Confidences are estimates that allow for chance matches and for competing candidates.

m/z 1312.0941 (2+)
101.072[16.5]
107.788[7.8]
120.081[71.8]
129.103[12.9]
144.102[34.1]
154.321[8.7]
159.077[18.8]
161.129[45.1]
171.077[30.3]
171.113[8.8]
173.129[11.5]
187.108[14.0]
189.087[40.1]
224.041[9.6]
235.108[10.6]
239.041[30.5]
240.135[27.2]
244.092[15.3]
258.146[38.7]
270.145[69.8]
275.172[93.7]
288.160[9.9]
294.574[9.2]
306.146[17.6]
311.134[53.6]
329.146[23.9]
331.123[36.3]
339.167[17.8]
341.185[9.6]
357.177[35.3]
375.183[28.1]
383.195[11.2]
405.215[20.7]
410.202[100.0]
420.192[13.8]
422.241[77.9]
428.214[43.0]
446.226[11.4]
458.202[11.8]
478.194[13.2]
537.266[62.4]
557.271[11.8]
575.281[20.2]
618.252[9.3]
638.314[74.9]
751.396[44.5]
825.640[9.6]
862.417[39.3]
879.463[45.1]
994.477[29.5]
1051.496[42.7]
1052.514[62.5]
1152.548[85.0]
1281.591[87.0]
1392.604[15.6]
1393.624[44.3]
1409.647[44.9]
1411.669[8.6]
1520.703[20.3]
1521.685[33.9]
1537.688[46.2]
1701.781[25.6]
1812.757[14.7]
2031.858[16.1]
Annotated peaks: none
Proposed peptide: unassigned

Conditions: Sample: Bacillus subtilis subsp. subtilis str. 168. The sample: strain: 168. The protease here was trypsin. Data were collected on Q Exactive.